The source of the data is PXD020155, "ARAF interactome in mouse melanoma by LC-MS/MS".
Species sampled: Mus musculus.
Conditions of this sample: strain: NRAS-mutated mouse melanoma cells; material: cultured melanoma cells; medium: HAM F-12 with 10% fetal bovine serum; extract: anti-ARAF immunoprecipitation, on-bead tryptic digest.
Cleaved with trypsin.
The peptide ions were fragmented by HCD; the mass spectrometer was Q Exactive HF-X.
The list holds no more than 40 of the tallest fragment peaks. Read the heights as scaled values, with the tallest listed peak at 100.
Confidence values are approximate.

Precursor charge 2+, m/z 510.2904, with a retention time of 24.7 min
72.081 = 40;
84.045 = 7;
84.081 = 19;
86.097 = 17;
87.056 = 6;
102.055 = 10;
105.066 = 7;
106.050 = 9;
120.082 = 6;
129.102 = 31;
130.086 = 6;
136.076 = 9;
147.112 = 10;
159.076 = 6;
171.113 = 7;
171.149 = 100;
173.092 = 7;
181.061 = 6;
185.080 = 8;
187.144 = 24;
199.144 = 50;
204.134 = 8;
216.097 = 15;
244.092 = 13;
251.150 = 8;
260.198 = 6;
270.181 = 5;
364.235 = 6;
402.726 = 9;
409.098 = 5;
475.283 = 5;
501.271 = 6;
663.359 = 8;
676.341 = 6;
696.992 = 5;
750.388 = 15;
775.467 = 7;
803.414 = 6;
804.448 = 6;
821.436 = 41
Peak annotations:
147.112 → y1+ +K
260.198 → y2+ +L
475.283 → y5+ +GSA
663.359 → y7+ +ST
750.388 → y8+ +S
821.436 → y9+ +A
199.144 → b2+ +VV
270.181 → b3+ +A
129.102 → y1-H2O+
130.086 → y1-NH3+
803.414 → y9-H2O+
171.149 → a2+
159.076 → int AS
171.113 → int VA
216.097 → int GSA
72.081 → immonium V
84.081 → immonium K-NH3
86.097 → immonium L/I
Best match: VVASSTGSALK
Confidence: very strong, 99%
PTMs: none
Calculated monoisotopic mass: 1018.5659 Da
Intensity explained: 68%
Bonds covered: 6 of 10
Source protein: Isoform 2 of Serine/threonine-protein kinase WNK2 (Wnk2, Q3UH66-2)
Protein positions: 1914-1924
Taxon: Mus musculus